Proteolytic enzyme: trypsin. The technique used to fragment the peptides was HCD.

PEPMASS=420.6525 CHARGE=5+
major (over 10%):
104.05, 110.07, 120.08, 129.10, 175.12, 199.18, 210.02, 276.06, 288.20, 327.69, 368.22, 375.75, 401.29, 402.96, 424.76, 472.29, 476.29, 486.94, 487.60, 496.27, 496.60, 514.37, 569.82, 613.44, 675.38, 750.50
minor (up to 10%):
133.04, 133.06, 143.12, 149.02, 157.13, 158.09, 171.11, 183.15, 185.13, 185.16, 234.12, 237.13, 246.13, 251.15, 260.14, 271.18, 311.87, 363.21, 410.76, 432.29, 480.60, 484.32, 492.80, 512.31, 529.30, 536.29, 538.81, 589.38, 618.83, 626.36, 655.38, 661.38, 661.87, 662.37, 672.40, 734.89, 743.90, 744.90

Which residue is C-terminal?
Arginine, symbol R.

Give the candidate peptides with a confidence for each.
MKKPLHLLDC[+57.0215]IHVLLIR - very strong, 98%

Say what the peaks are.
104.05 imm. M, 110.07 imm. H, 133.04 imm. C(cam), 158.09 y1-NH3, 175.12 y1, 237.13 int(HV), 251.15 int(LH), 260.14 b2, 271.18 y2-NH3, 276.06 int(DC[+57.0215]), 288.20 y2, 368.22 b6(2+), 375.75 y6(2+), 401.29 y3, 424.76 b7(2+), 432.29 y7(2+), 476.29 int(KPLH), 496.27 b12(3+), 496.60 b12(3+) iso1, 512.31 y8(2+), 514.37 y4, 529.30 b13(3+), 538.81 b9(2+), 569.82 y9(2+), 613.44 y5, 618.83 b10(2+), 626.36 y10(2+), 675.38 b11(2+), 734.89 b12-H2O(2+), 743.90 b12(2+), 750.50 y6